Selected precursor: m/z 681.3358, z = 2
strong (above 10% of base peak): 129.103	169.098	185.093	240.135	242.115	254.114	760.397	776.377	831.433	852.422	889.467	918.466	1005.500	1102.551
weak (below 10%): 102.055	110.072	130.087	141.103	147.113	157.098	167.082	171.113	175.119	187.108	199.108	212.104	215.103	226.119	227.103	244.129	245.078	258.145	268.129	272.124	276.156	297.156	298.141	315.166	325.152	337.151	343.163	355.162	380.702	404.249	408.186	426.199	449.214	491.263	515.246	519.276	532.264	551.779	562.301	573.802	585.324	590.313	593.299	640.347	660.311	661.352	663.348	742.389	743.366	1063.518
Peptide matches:
1. ASTPSSAPTASSAAR - 99%
Modifications: none | Calculated mass: 1360.6583 Da | From protein: M protein, serotype 2.1 (NCU08962, Q7S7F2) | Taxon: Neurospora crassa
Ion assignments: 141.103 (internal-AP-CO) | 157.098 (internal-PS-CO) | 167.082 (internal-PS-H2O) | 169.098 (internal-AP) | 171.113 (internal-TP-CO) | 175.119 (y1) | 185.093 (internal-PS) | 199.108 (internal-TP) | 242.115 (b3-H2O) | 254.114 (internal-PSS-H2O) | 272.124 (internal-PSS) | 343.163 (internal-PSSA) | 380.702 (y8++) | 426.199 (b5-H2O) | 491.263 (y5) | 515.246 (internal-PTASSA) | 551.779 (y12++) | 562.301 (y6) | 593.299 (y13-H2O++) | 663.348 (y7) | 742.389 (y8-H2O) | 743.366 (y8-NH3) | 760.397 (y8) | 831.433 (y9) | 918.466 (y10) | 1005.500 (y11) | 1102.551 (y12)

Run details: Species of origin: Neurospora crassa. Cleavage enzyme: trypsin. The instrument in this experiment was Q Exactive.